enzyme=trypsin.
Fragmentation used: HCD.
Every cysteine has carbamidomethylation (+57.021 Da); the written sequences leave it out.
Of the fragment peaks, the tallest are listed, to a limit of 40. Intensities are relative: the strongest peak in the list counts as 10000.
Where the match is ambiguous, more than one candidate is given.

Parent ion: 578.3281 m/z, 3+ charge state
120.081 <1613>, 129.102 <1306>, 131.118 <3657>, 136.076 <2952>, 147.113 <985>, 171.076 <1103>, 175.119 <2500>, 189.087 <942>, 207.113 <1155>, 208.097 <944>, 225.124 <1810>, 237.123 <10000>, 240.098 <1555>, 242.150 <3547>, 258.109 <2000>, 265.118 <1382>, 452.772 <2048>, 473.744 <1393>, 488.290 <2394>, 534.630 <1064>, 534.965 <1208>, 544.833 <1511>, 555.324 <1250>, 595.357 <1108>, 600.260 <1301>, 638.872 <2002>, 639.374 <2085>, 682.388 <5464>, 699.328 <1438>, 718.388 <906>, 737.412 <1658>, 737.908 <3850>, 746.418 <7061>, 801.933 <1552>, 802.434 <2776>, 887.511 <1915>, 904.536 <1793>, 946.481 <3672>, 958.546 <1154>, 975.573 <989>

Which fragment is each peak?
175.119 = y1 +R, 904.536 = y7, 452.772 = y7++, 975.573 = y8 +A, 488.290 = y8++, 544.833 = y9++ +I, 595.357 = y10++ +T, 638.872 = y11++ +S, 682.388 = y12++ +S, 746.418 = y13++ +Q, 242.150 = b2 +LQ, 887.511 = y7-NH3, 958.546 = y8-NH3, 737.412 = y13-H2O++, 737.908 = y13-NH3++, 801.933 = y14-NH3++, 225.124 = b2-NH3, 171.076 = int ST-H2O, 189.087 = int ST, 136.076 = immonium Y, 639.374 = y11++ M+1, 802.434 = y14-NH3++ M+1

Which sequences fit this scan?
LQQSSTIAPYVTLRR
Confidence: 0.99

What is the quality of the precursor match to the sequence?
-0.4 ppm, based on a calculated m/z of 578.3283.

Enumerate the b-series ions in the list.
b2.

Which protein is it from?
Pleckstrin homology domain-containing family A member 7 (PLEKHA7, Q6IQ23), residues 1026 to 1040.

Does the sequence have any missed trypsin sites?
n = 1; after R14.